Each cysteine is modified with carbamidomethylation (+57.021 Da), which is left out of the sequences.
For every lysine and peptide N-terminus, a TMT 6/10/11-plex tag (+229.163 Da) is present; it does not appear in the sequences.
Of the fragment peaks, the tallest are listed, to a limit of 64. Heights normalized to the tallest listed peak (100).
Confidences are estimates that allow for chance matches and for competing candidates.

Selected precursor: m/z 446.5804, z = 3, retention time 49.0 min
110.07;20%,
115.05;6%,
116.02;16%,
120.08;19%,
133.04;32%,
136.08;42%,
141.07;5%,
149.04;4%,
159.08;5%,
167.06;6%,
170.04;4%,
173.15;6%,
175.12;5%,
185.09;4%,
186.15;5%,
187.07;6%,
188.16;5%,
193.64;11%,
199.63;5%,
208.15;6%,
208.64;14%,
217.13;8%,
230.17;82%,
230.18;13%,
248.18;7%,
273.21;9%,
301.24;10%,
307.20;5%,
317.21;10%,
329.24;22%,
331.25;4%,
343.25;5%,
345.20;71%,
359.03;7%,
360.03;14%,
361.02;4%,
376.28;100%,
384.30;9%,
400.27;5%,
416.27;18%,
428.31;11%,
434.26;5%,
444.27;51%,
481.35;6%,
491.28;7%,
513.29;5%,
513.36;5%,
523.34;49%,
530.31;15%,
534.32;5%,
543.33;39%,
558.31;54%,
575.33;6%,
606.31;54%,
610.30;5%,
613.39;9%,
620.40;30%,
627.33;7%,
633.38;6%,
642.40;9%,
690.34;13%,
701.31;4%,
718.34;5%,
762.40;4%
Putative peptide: DVNCPFK
How sure: confident, 99%
PTMs: only the fixed ones
Molecular formula: C54[13C]8H98N12[15N]2O16S
Share of listed intensity explained: 53%
Cleavages seen: 6 of 6
Source protein: RNA transcription, translation and transport factor protein (RTRAF, Q9Y224)
Location: 66-72
Measured neutral mass: 1336.719 Da
Annotation: y1 at 376.28, intact tag at 230.17, b1 at 345.20, b3 at 558.31, b2 at 444.27, y2 at 523.34, immonium C(cam) at 133.04, y3 at 620.40, immonium F at 120.08, a2 at 416.27, a3 at 530.31, a4 at 690.34, b4 at 718.34, b4-NH3 at 701.31

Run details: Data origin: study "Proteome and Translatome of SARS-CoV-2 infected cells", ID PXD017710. Sampled organism(s): Homo sapiens. The protease used was trypsin. Recorded with HCD fragmentation (instrument: Q Exactive HF).